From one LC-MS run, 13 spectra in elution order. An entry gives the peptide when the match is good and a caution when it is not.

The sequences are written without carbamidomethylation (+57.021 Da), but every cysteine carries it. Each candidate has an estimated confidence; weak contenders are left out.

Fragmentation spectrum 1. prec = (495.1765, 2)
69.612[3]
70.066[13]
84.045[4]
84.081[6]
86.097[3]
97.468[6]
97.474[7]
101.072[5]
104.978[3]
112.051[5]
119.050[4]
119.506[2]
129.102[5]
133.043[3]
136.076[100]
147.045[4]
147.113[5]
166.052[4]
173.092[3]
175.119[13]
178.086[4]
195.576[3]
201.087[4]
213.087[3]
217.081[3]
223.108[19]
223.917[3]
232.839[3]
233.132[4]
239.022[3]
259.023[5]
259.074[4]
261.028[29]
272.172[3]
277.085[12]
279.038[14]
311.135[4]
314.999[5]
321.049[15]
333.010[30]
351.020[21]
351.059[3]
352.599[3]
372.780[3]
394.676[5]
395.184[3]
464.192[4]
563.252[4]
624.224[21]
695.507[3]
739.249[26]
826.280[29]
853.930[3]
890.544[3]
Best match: YSDCCER
Confidence: fairly high
Theoretical neutral mass: 988.3379 Da; Backbone bonds with an ion: 5 of 6
Assignments: Imm-E-H2O (84.05), Imm-C(cam) (133.04), Imm-Y (136.08), y1 (175.12), a2 (223.11), y3 (464.19), y4 (624.22), y5 (739.25), y6 (826.28)

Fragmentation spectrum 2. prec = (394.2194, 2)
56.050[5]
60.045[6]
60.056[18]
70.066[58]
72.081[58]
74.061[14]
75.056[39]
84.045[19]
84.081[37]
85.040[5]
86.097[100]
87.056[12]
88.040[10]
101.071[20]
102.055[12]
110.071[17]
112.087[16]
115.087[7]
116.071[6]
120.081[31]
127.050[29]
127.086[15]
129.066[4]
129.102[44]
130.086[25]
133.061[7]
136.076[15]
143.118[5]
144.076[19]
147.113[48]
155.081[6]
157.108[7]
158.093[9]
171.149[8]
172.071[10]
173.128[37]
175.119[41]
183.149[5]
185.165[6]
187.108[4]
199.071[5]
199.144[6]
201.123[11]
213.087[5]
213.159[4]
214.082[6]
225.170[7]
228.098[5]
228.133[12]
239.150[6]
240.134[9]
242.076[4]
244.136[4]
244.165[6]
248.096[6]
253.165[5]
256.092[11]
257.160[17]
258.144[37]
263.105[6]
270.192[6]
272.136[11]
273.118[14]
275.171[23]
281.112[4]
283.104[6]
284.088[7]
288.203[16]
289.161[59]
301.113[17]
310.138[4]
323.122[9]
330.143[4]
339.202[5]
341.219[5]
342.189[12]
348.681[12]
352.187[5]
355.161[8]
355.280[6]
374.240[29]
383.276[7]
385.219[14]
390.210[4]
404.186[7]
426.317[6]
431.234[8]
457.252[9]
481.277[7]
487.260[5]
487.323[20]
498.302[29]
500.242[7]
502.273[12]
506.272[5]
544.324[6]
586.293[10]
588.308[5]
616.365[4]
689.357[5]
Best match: not identified

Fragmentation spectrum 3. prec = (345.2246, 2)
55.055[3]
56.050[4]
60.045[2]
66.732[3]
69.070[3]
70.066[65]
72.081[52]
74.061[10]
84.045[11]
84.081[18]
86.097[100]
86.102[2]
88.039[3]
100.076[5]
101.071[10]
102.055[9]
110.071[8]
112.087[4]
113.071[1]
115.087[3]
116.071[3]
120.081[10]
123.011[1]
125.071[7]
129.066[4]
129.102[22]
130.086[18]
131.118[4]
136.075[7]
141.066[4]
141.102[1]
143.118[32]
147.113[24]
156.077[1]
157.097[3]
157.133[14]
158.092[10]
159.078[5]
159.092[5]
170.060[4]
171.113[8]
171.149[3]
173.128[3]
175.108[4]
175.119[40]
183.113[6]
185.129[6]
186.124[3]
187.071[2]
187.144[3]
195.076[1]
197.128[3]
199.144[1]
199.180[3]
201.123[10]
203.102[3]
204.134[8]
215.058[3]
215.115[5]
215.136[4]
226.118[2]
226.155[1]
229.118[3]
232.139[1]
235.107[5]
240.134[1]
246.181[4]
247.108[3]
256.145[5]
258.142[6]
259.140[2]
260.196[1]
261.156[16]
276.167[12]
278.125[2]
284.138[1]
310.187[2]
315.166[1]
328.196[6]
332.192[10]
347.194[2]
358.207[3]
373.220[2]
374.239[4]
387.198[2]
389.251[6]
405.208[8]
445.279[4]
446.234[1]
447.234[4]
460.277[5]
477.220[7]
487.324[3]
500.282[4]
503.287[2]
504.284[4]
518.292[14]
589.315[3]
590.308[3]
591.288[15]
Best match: unassigned

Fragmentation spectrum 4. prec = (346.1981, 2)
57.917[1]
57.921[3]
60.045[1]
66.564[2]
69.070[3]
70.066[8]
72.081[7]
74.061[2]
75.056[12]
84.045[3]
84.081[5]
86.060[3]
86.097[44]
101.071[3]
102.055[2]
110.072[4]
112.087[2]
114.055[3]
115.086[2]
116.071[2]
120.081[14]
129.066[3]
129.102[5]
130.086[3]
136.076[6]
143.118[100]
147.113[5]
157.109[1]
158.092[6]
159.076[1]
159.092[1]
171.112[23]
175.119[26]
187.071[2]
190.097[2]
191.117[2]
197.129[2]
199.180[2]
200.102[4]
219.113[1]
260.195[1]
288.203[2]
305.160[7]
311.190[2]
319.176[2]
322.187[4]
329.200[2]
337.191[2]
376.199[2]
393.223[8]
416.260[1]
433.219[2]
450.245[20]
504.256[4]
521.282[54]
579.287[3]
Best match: GLAGFAR
Confidence: low
Assignments: Imm-L/I (86.10), AG-CO internal (101.07), Imm-R-NH3 (112.09), Imm-F (120.08), AG internal (129.07), a2 (143.12), y1-H2O (157.11), y1-NH3 (158.09), b2 (171.11), y1 (175.12), FA-CO internal (191.12), FA internal (219.11), p-H2O^2 (337.19), y3-NH3 (376.20), y3 (393.22), y4-NH3 (433.22), y4 (450.25), y5-NH3 (504.26), y5 (521.28)

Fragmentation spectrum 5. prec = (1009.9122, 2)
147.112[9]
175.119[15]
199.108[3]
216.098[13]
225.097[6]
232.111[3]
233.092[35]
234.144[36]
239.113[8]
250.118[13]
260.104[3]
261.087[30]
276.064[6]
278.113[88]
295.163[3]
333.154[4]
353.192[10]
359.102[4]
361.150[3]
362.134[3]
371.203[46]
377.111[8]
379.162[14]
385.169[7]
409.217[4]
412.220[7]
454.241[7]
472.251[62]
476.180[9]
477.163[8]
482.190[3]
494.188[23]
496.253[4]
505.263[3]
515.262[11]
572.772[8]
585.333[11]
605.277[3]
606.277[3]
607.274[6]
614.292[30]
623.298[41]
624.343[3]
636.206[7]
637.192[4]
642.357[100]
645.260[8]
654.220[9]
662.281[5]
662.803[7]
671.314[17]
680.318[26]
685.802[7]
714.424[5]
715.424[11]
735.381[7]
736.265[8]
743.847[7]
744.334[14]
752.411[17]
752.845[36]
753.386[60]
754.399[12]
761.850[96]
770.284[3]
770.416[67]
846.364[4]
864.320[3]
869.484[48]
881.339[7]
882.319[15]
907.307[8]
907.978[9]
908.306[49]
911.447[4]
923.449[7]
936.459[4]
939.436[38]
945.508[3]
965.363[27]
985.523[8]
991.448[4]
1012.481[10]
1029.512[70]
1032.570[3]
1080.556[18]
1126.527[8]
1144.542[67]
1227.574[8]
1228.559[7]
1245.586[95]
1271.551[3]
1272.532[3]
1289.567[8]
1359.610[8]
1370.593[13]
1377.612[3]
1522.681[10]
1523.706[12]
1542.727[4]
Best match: none found

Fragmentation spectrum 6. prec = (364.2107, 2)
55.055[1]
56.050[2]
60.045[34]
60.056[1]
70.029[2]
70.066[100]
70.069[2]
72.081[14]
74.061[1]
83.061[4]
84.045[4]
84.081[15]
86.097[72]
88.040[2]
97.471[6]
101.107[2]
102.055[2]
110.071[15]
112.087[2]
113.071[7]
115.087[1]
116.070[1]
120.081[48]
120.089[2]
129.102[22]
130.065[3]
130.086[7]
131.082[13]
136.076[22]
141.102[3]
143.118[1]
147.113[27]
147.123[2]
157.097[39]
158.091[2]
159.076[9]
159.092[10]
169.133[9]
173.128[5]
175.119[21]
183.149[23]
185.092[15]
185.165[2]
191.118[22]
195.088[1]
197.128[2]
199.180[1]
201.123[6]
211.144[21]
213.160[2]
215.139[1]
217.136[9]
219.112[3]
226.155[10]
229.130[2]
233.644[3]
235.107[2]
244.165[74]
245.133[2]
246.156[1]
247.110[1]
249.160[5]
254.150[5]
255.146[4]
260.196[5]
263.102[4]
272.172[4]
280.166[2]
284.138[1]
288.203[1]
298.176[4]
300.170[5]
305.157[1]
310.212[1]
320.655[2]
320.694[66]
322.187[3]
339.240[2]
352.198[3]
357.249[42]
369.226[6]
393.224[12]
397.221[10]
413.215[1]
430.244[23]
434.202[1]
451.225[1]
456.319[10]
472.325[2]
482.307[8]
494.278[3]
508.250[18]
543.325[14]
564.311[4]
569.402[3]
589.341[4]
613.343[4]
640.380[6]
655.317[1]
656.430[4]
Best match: SPLSPAR
Confidence: low
Assignments: a1 (60.05), Imm-P (70.07), Imm-L/I (86.10), Imm-R-NH3 (112.09), a2 (157.10), y1-NH3 (158.09), y1 (175.12), b2 (185.09), y2-NH3 (229.13), y2 (246.16), b3-H2O (280.17), b3 (298.18), y6^2 (320.69), y4-NH3 (413.22), y4 (430.24), y5 (543.33), y6 (640.38)

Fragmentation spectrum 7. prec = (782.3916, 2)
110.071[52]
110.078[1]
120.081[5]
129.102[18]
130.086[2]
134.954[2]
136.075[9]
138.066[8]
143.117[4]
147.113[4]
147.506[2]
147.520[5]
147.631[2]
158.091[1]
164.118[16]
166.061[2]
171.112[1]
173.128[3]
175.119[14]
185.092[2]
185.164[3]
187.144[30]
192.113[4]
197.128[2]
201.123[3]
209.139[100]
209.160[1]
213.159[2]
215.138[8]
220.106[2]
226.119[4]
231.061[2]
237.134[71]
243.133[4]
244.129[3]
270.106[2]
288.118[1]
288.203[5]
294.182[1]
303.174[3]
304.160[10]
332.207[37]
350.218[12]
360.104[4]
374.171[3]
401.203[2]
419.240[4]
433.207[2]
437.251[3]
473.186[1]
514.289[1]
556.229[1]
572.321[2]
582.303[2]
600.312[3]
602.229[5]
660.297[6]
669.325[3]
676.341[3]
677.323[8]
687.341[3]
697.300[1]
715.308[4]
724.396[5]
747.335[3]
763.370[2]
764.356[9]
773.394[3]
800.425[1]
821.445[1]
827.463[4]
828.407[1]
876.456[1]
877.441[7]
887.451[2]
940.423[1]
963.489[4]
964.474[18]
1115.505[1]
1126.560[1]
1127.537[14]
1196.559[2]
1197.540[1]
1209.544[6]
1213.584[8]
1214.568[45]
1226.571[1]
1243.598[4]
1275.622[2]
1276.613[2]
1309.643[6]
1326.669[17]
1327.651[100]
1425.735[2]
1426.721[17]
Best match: no reliable match
Seems to contain ions of: HVISYSLSPFEQR [z=2] - y1 (175.12), b2 (237.13), b3 (350.22), b4 (437.25), b5 (600.31), y5 (676.34), b6 (687.34), y6 (763.37), b7 (800.43), y7 (876.46), y8 (963.49), y9 (1126.56), y10 (1213.58), y11 (1326.67), y12 (1425.74)

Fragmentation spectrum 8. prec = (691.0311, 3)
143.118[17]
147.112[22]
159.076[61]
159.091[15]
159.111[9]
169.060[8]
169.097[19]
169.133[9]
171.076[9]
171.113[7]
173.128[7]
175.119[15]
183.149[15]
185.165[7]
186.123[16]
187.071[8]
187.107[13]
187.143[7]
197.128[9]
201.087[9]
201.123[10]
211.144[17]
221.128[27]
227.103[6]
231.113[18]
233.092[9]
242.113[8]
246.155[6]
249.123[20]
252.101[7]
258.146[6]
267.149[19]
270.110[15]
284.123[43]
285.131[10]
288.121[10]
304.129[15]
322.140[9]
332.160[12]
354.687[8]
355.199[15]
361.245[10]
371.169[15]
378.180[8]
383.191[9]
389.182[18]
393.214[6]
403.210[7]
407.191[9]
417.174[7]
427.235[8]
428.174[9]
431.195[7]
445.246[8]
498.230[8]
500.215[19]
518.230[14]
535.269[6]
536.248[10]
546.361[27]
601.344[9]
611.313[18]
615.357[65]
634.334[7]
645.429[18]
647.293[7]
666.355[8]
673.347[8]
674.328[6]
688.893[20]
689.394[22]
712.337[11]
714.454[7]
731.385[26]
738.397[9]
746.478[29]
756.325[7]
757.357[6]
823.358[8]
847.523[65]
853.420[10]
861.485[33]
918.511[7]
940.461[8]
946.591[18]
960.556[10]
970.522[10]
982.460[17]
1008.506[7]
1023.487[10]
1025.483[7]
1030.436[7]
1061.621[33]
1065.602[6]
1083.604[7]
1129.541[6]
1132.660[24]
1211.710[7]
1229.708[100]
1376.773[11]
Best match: none found

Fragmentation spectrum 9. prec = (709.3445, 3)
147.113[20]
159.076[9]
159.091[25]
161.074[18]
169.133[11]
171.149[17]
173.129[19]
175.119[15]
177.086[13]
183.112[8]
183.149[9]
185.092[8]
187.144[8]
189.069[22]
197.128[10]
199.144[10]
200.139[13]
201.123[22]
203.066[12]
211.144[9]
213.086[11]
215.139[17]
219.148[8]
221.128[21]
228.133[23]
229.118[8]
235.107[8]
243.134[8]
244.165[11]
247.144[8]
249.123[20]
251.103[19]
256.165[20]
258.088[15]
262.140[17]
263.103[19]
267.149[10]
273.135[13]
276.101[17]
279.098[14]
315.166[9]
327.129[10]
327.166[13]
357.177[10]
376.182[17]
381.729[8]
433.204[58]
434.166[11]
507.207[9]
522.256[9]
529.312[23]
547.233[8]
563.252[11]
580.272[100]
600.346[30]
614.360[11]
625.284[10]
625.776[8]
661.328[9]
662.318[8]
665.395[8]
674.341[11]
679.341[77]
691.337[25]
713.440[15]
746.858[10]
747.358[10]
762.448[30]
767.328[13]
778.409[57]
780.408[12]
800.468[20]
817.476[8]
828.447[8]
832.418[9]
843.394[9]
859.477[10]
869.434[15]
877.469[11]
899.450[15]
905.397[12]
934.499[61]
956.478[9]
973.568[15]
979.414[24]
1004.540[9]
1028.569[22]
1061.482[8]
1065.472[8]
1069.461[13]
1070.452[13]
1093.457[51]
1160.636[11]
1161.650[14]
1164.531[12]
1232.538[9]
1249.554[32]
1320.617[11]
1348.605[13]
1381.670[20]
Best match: no confident match

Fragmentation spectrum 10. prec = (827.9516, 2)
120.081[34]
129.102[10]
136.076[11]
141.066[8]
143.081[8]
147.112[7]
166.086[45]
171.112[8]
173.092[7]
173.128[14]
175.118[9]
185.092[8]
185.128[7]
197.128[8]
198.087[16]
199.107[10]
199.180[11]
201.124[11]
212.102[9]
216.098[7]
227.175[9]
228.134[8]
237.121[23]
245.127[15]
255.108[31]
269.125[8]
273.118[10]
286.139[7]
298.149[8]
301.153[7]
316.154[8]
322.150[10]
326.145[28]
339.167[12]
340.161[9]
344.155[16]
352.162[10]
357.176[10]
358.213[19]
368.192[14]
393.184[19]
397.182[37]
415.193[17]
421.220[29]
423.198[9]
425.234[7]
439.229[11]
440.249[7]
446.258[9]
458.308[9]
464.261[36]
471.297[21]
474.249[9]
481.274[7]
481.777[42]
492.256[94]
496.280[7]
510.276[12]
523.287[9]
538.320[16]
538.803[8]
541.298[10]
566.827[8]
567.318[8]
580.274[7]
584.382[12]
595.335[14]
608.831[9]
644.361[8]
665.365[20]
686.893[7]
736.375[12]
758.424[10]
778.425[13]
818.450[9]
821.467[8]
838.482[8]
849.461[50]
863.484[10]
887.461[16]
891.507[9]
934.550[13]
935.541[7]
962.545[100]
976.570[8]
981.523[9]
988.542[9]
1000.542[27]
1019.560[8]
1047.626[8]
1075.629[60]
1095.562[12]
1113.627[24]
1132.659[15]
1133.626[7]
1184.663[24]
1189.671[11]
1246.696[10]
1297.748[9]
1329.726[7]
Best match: none found

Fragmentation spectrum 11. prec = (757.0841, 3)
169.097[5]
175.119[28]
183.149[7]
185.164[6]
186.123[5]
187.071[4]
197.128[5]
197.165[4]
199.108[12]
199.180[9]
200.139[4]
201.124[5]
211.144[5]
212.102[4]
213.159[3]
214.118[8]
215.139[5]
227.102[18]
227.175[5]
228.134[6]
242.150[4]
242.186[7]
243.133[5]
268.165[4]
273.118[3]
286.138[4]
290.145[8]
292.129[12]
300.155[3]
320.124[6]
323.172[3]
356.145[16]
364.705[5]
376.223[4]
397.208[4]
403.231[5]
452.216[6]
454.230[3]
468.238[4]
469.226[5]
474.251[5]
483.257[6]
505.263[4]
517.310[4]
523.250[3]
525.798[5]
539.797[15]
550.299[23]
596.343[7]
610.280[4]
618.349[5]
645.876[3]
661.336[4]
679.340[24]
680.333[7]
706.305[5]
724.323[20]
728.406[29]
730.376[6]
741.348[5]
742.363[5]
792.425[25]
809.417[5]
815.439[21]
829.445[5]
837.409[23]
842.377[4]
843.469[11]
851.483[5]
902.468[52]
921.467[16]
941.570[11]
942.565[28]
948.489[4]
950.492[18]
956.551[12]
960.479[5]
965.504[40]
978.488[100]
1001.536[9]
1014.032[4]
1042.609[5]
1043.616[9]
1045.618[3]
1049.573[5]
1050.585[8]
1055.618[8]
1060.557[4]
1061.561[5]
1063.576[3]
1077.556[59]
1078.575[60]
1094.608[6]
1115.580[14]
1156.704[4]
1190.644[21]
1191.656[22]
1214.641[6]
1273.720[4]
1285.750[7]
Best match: ILGPLADYLVVNVSSPNTAGLR
Confidence: fairly high
Theoretical neutral mass: 2268.2478 Da; Backbone bonds with an ion: 12 of 21
Assignments: y1 (175.12), a2 (199.18), b2 (227.18), AGL internal (242.15), LGP internal (268.17), LAD internal (300.16), y7^2 (364.71), YLV internal (376.22), PLAD internal (397.21), y5 (517.31), y7 (728.41), y8 (815.44), b8 (843.47), y9 (902.47), b9 (956.55), y10 (1001.54), b10 (1055.62), y21^2 (1078.58), y11 (1115.58), y12 (1214.64)
Probable co-eluting peptide: KIPPGAEASNILVGELEFLDR [z=3] - b2 (242.19), y2 (290.15), y3 (403.23), y4 (550.30), y5 (679.34), y6 (792.43), y7 (921.47), b10 (965.50), y8 (978.49), y9 (1077.56), y10 (1190.64)

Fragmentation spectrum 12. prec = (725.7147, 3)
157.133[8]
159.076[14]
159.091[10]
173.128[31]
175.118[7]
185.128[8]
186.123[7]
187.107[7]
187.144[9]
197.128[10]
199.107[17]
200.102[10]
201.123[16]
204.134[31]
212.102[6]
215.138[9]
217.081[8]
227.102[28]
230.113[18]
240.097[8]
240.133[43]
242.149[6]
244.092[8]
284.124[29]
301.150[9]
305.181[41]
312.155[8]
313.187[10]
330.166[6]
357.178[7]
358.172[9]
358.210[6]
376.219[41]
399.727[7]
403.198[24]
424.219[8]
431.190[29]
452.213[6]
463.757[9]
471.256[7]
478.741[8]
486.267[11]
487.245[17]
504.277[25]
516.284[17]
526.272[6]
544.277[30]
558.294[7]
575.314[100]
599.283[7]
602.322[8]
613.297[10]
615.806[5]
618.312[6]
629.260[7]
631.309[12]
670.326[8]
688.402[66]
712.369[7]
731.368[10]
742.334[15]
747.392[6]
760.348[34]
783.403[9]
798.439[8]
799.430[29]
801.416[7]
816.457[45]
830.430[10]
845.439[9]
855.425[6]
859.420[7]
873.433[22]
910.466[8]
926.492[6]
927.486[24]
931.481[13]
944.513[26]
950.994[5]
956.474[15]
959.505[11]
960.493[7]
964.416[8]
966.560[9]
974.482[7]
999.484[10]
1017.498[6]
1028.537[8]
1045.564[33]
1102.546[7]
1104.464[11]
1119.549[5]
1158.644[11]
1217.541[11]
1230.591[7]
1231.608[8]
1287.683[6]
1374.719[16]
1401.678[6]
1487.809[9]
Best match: unidentified

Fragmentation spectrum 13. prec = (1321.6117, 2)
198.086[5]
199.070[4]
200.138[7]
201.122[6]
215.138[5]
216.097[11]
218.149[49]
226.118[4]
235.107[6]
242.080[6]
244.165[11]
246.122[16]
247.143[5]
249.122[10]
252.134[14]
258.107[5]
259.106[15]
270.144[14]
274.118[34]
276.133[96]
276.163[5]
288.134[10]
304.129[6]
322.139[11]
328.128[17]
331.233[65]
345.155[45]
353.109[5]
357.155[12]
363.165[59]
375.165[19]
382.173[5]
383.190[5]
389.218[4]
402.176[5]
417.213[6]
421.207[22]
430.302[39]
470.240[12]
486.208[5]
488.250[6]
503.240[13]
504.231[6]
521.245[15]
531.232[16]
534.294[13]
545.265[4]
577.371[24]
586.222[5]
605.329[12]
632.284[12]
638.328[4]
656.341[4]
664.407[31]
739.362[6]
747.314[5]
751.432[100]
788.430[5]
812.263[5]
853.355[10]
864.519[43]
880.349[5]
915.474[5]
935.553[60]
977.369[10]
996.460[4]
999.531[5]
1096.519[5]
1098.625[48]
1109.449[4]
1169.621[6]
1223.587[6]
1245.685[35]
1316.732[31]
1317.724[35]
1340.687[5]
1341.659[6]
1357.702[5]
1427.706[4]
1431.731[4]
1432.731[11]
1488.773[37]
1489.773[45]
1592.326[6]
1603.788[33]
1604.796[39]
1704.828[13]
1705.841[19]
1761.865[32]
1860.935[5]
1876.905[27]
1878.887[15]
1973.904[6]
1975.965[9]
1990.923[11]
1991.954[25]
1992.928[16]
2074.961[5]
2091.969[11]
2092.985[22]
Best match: none found

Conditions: The sample comes from Mus musculus. enzyme=trypsin. Mass spectrometer Q Exactive Plus, fragmentation HCD.